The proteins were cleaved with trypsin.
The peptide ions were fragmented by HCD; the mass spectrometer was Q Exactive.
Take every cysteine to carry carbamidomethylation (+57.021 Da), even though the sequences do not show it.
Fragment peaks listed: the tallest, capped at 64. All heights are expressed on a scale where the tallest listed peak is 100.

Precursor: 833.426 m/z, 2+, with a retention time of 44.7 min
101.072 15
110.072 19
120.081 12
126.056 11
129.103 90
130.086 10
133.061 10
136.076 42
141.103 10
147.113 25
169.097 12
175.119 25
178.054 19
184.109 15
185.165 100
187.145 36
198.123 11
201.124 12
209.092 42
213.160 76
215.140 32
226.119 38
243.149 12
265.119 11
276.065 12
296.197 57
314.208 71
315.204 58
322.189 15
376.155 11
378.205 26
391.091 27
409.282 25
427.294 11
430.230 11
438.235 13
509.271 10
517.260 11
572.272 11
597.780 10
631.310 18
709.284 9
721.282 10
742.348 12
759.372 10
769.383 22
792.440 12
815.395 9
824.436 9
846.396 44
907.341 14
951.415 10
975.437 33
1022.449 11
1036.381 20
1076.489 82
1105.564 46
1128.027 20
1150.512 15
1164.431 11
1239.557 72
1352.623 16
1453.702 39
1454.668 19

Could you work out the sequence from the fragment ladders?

The neutral mass is 1664.837 Da for the 2+ precursor at m/z 833.426.

y ladder as read from the C-terminus, with water plus a proton (19.018) as the base:
y1 147.113: +128.095 = K
y3 315.204: +168.091 = a gap that fits A + P (order open)
y4 430.230: +115.026 = D
y5 517.260: +87.030 = S
y6 631.310: +114.050 = N
y7 759.372: +128.062 = Q
y8 846.396: +87.024 = S
y9 975.437: +129.041 = E
y10 1076.489: +101.052 = T
y11 1239.557: +163.068 = Y
y12 1352.623: +113.066 = L/I
Step from the final y ion to the whole peptide (MH+): 313.22 = a gap, left open

b series read N-terminus first; origin at a proton (1.007):
b2 213.160: +212.153 = a gap that fits L/I + V (order open)
b3 314.208: +101.048 = T
b4 427.294: +113.086 = L/I

Together the steps give [gap 212.153]TLYTESQNSD[gap 168.091]K, with each open stretch written as its mass. Mass does not tell L from I, so L stands for either.

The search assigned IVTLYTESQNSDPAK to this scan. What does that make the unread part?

The gap of 212.153 is IV, calculated 212.152.
The gap of 168.091 is PA, calculated 168.090.
Total: 1664.826 Da calculated, 1664.837 Da from the precursor.

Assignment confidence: firm, 99%
Labelled peaks: 101.07: immonium Q, 129.10: y1-H2O, 130.09: y1-NH3, 136.08: immonium Y, 141.10: PA-CO internal, 147.11: y1, 169.10: PA internal, 185.17: a2, 187.15: TL-CO internal, 201.12: y2-NH3, 213.16: b2, 215.14: TL internal, 265.12: YT internal, 296.20: b3-H2O, 314.21: b3, 315.20: y3, 378.21: TLY internal, 409.28: b4-H2O, 427.29: b4, 430.23: y4, 517.26: y5, 631.31: y6, 742.35: y7-NH3, 759.37: y7, 846.40: y8, 975.44: y9, 1076.49: y10, 1239.56: y11, 1352.62: y12, 1453.70: y13